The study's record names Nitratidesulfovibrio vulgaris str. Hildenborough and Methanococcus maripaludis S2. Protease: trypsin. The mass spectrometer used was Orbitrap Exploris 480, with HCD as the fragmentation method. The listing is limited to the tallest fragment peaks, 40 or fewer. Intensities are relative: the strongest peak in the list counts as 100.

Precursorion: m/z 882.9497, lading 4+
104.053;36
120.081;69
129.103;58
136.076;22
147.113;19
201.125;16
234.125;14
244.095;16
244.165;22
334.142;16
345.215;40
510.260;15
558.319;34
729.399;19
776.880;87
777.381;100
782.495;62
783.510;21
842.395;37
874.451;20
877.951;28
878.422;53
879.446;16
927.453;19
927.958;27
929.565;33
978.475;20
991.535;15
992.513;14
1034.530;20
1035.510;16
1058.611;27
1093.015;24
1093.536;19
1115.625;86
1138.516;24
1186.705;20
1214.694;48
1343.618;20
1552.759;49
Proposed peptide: VTVRVNIFEGVMNDTVAMPLGFGHTAFDEFSK (very likely)
Modified residues: none; Molecular formula: C159H242N40O47S2; Calculated mass: 3527.7217 Da; Matched intensity: 69%; Source protein: Menaquinone reductase, molybdopterin-binding-like subunit (qrcB, Q72E84); Precursor neutral mass: 3527.770 Da
Assigned peaks:
104.053  imm M
120.081  imm F
129.103  y1-H2O
147.113  y1
201.125  b2
334.142  internal FEG
510.260  y4
558.319  b10^2
776.880  y14^2
777.381  y14^2 M+1
782.495  b7
842.395  y15^2
879.446  b16-NH3^2
927.453  y17^2
927.958  y17^2 M+1
929.565  b8
1058.611  b9
1115.625  b10
1138.516  y10
1186.705  a11
1214.694  b11
1552.759  y14